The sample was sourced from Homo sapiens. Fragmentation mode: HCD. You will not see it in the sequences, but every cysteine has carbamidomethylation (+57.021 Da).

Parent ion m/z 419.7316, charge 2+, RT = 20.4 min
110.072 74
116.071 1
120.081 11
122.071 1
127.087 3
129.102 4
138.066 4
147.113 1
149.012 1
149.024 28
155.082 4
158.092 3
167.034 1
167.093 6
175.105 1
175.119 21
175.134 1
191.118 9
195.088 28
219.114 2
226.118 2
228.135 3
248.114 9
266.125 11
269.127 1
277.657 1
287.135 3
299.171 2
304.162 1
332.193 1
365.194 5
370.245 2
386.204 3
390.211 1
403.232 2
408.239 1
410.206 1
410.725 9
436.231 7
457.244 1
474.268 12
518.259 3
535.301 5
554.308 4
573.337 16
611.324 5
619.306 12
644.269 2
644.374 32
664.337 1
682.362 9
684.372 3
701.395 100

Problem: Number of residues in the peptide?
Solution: Number of residues: 8.

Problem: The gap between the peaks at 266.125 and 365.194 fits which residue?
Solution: The spacing of 99.069 matches valine (V), whose residue mass is 99.068.

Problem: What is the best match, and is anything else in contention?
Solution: {"HGAVAVER": "very high"}

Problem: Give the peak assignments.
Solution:
- 701.395: y7
- 110.072: imm H
- 644.374: y6
- 195.088: b2
- 175.119: y1
- 573.337: y5
- 474.268: y4
- 266.125: b3
- 248.114: b3-H2O
- 410.725: p-H2O++
- 436.231: b5
- 167.093: a2
- 535.301: b6
- 365.194: b4
- 386.204: y3-NH3
- 287.135: y2-NH3
- 228.135: int GAV
- 684.372: y7-NH3
- 158.092: y1-NH3
- 403.232: y3
- 299.171: int GAVA
- 664.337: b7
- 304.162: y2
- 457.244: y4-NH3
- 408.239: a5

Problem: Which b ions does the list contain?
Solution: b2, b3, b4, b5, b6 and b7.

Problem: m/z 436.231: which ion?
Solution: m/z 436.231 is assigned as b5, that is, the first 5 residues (HGAVA), charge 1+.